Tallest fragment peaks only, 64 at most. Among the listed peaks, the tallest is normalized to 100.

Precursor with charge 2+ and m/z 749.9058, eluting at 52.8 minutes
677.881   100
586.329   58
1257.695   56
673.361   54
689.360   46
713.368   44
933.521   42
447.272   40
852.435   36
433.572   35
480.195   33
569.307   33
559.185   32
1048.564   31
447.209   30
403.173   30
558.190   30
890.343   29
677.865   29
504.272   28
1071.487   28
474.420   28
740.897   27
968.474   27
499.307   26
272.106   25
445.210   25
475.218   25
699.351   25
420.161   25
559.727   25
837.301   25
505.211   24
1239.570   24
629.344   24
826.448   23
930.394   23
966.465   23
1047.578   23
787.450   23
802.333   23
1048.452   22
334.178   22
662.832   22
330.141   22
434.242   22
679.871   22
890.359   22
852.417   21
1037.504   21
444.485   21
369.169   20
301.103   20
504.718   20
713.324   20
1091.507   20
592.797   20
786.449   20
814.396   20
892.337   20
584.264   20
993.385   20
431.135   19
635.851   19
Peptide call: (cam)-SPPLNFLSSPVQR (confidence 80%)
Peak identities: b4-H2O at 434.242; y4 at 499.307; y5-NH3 at 569.307; y5 at 586.329; y11++ at 629.344; y6 at 673.361; y12++ at 677.881; b6 at 713.368; parent-H2O++ at 740.897; y7 at 786.449; b7 at 826.448; y8 at 933.521; y9 at 1047.578; y11 at 1257.695

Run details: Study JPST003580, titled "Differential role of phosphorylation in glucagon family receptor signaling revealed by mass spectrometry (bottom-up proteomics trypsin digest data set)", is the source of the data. Species of origin: Homo sapiens. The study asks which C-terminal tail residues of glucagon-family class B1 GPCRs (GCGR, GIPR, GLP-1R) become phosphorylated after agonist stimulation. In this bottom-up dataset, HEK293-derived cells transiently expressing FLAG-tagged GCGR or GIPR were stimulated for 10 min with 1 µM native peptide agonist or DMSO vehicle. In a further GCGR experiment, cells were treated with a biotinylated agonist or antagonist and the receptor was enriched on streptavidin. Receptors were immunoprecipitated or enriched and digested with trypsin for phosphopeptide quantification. Conditions of this sample: strain: FreeStyle 293-F; material: cells; treatment: vehicle (DMSO); time: 10 min. The proteins were cleaved with trypsin.